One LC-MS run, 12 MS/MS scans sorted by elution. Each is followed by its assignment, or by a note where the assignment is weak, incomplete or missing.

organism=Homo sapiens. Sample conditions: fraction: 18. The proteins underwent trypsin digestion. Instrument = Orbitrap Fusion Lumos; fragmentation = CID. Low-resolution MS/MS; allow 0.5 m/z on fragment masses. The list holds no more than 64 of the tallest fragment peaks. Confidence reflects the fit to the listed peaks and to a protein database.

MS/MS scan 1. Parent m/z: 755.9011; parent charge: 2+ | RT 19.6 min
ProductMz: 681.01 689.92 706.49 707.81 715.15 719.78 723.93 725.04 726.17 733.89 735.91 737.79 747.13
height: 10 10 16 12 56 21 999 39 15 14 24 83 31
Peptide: [TMT6plex]-M[Oxidation]ENGQSTAAK[TMT6plex]
Probability correct: 60%
Peak identities:
747.13,parent-H2O++

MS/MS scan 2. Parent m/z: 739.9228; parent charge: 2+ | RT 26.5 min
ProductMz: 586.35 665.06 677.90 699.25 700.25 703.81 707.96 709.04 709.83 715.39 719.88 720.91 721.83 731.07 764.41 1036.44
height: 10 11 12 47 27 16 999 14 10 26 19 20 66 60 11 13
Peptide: [TMT6plex]-RAEEQM[Oxidation]LK[TMT6plex]
Probability correct: 90%
Peak identities:
715.39,b4
731.07,parent-H2O++

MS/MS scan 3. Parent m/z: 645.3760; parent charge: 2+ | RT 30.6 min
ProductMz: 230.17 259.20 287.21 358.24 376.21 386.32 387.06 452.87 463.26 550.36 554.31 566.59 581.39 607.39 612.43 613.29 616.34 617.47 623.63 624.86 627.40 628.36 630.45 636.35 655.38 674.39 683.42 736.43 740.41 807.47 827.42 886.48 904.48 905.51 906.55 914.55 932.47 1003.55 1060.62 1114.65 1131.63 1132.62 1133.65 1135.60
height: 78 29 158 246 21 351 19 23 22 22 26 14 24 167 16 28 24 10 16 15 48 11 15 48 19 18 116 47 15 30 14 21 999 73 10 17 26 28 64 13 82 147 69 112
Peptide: [TMT6plex]-GVPAEGSSK[TMT6plex]
Probability correct: 99%
Peak identities:
376.21,y1
463.26,y2
550.36,y3
607.39,y4
736.43,y5
807.47,y6
904.48,y7
452.87,y7++
1003.55,y8
287.21,b1
386.32,b2
554.31,b4
683.42,b5
740.41,b6
827.42,b7
914.55,b8
259.20,a1
358.24,a2 or y1-H2O
636.35,parent-H2O++
905.51,y7 iso1

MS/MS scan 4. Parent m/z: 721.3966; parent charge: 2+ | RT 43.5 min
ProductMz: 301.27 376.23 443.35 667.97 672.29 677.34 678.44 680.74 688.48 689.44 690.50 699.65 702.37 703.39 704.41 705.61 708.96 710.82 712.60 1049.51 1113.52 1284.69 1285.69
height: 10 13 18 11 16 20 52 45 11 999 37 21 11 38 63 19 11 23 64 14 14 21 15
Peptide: [TMT6plex]-VNSFQNM[Oxidation]K[TMT6plex]
Probability correct: 90%
Peak identities:
376.23,y1
677.34,b4
712.60,parent-H2O++

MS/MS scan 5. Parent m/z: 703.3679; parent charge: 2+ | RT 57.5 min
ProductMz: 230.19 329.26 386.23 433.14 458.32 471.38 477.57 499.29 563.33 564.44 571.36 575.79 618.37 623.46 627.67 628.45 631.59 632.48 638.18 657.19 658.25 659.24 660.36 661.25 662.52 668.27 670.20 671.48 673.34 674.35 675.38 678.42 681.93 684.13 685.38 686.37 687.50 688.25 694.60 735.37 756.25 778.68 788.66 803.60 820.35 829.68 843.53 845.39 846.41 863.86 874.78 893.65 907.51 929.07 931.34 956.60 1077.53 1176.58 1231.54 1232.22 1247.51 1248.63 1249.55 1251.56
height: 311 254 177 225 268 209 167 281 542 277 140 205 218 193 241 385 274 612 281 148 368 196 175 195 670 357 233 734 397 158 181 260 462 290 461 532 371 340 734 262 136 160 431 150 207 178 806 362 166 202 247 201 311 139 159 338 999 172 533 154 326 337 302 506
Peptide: [TMT6plex]-VGLSQELC[Carbamidomethyl]DR
Probability correct: 99%
Peak identities:
563.33,y4
820.35,y6
907.51,y7
1077.53,y9
329.26,b1
386.23,b2
499.29,b3
843.53,b6
956.60,b7
1231.54,b9
433.14,y3-NH3
471.38,a3
694.60,parent-H2O++

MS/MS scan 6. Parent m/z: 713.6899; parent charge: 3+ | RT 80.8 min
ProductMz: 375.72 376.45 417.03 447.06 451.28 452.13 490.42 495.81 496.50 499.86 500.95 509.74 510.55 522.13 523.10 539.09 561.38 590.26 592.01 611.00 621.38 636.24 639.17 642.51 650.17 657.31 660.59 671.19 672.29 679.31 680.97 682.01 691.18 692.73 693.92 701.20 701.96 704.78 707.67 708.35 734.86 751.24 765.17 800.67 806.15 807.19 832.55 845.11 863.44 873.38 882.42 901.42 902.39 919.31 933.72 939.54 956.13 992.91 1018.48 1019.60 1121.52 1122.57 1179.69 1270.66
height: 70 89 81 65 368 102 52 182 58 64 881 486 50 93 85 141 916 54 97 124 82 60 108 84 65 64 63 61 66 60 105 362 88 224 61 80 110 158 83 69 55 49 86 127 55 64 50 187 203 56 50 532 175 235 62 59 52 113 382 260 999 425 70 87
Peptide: [TMT6plex]-IYDPGGSVPSGEASAAFER
Probability correct: 90%
Peak identities:
451.28,y3
522.13,y4
376.45,y7++
1121.52,y11
561.38,y11++
611.00,y12++
621.38,b3
832.55,b6
919.31,b7
1018.48,b8
509.74,b8++
845.11,b16++
863.44,y8-NH3
901.42,b7-H2O
707.67,parent-H2O+++
452.13,y3 iso1
902.39,b7-H2O iso1
1019.60,b8 iso1
1122.57,y11 iso1

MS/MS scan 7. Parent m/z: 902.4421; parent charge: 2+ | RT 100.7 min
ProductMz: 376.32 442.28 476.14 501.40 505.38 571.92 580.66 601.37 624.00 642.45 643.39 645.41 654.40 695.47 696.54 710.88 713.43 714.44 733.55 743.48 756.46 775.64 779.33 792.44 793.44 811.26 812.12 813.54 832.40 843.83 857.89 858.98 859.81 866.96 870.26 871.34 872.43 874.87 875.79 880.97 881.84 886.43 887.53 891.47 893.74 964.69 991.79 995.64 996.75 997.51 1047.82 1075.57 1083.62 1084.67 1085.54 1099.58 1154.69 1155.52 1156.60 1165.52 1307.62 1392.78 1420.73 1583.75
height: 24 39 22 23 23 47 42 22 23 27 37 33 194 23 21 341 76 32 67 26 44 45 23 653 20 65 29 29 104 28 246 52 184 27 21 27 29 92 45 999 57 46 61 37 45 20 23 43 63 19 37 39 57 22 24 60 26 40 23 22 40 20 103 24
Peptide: [TMT6plex]-RDESDINTFIYMA
Probability correct: 99%
Peak identities:
501.40,b2
832.40,b5
1307.62,b9
654.40,b9++
1420.73,b10
710.88,b10++
1583.75,b11
792.44,b11++
857.89,b12++
1392.78,a10

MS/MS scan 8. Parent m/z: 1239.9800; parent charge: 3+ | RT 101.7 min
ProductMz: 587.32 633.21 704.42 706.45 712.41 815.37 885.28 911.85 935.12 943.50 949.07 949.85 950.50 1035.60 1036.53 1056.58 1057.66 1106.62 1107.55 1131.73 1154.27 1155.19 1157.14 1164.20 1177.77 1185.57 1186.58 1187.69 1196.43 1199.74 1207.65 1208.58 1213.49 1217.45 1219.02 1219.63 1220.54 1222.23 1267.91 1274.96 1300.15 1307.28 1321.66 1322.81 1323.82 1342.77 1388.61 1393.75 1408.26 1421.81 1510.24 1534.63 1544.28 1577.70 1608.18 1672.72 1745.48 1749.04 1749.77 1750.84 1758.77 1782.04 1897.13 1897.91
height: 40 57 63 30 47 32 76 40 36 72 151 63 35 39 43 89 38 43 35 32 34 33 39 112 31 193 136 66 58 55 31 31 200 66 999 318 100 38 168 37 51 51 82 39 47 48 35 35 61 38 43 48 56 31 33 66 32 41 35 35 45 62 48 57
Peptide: [TMT6plex]-EVELNELEPEK[TMT6plex]QPM[Oxidation]NAASGAAMSLAGAEK[TMT6plex]
Probability correct: 99%
Peak identities:
704.42,y5
1035.60,y8
1106.62,y9
1177.77,y10
1321.66,y12
1577.70,y15
1154.27,y19++
1219.02,y20++
587.32,b3
943.50,b6
1056.58,b7
1185.57,b8
1897.13,b12
949.07,b12++
1393.75,b10-H2O
1057.66,b7 iso1
1107.55,y9 iso1
1186.58,b8 iso1
1322.81,y12 iso1

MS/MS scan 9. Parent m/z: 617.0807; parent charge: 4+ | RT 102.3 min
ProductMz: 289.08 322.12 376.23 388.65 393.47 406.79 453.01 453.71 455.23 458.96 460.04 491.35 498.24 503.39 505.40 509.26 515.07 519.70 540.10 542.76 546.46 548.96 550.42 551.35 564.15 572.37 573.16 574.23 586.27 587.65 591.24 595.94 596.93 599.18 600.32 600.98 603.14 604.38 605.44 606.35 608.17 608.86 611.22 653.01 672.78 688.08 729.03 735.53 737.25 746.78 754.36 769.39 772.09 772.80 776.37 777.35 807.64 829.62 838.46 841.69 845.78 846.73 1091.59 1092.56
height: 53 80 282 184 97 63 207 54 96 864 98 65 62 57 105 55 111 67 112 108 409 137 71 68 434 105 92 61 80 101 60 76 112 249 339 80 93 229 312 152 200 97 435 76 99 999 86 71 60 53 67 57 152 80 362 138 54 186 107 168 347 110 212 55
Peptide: [TMT6plex]-AASLGC[Carbamidomethyl]NNK[TMT6plex]PAFPELDFR
Probability correct: 99%
Peak identities:
322.12,y2
550.42,y4
776.37,y6
388.65,y6++
1091.59,y9
546.46,y9++
572.37,b4
688.08,b9++
772.09,b11++
845.78,b12++
777.35,y6 iso1
1092.56,y9 iso1

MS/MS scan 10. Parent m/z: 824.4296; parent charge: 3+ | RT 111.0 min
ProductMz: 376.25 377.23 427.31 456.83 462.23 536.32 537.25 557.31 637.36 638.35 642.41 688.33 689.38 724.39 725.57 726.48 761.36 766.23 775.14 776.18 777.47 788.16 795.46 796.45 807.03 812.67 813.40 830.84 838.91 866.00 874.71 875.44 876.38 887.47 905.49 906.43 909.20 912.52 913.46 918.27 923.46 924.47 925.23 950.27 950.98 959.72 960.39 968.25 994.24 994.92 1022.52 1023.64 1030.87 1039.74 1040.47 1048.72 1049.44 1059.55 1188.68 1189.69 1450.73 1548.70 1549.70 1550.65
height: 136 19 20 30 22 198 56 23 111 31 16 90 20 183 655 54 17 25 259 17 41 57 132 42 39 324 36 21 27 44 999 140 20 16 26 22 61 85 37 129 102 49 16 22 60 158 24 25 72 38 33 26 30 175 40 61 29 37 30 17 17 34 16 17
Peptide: [TMT6plex]-QAQAGQVFENFVQASTC[Carbamidomethyl]K[TMT6plex]
Probability correct: 99%
Peak identities:
376.25,y1
536.32,y2
637.36,y3
724.39,y4
795.46,y5
923.46,y6
462.23,y6++
1022.52,y7
557.31,b3
813.40,b6
912.52,b7
1059.55,b8
1188.68,b9
725.57,b11++
1548.70,b12
775.14,b12++
838.91,b13++
874.71,b14++
918.27,b15++
777.47,y5-H2O
905.49,y6-H2O
959.72,b16-H2O++
1039.74,b17-H2O++
377.23,y1 iso1
537.25,y2 iso1
638.35,y3 iso1
924.47,y6 iso1
1023.64,y7 iso1
1189.69,b9 iso1
1549.70,b12 iso1

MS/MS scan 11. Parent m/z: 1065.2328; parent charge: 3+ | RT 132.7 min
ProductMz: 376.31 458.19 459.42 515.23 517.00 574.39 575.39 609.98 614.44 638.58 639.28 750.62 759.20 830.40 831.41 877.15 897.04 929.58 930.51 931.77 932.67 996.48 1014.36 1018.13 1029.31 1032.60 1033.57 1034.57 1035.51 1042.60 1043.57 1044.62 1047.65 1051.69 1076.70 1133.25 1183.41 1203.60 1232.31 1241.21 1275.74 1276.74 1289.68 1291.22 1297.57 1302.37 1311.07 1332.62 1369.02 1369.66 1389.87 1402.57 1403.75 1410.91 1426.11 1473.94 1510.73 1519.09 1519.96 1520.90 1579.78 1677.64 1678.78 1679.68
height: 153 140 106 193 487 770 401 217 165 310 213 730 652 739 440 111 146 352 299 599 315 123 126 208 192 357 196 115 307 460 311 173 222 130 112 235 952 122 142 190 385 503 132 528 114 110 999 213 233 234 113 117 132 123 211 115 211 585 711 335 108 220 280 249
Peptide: [TMT6plex]-DLGVTDVLC[Carbamidomethyl]EAC[Carbamidomethyl]DQLGWTK[TMT6plex]PTK[TMT6plex]
Probability correct: 99%
Peak identities:
376.31,y1
574.39,y3
931.77,y4
1032.60,y5
517.00,y5++
609.98,y6++
1275.74,y7
638.58,y7++
759.20,y9++
996.48,y13++
1076.70,y14++
1133.25,y15++
1369.02,y20++
458.19,b2
515.23,b3
614.44,b4
830.40,b6
929.58,b7
1042.60,b8
1402.57,b11
1677.64,b13
1311.07,b19++
831.41,b6 iso1
932.67,y4 iso1
1033.57,y5 iso1
1043.57,b8 iso1
1678.78,b13 iso1

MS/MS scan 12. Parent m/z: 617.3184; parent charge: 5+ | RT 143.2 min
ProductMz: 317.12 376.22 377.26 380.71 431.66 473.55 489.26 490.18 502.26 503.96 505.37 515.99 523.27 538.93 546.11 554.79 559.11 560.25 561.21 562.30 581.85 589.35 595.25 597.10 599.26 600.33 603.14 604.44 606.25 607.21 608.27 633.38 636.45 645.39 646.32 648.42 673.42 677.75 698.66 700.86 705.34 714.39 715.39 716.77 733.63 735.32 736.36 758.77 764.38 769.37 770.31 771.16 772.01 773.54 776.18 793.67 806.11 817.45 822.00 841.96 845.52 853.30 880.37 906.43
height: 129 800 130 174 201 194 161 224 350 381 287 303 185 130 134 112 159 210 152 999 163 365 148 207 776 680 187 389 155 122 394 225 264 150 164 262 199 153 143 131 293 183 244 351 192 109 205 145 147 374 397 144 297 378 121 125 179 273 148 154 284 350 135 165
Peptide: [TMT6plex]-DDVSSFVDPGLALQDAQDLYAAGEK[TMT6plex]
Probability correct: 90%
Peak identities:
376.22,y1
505.37,y2
562.30,y3
633.38,y4
769.37,y12++
646.32,b4
880.37,b6
716.77,b12++
773.54,b13++
317.12,a1 or y4++
377.26,y1 iso1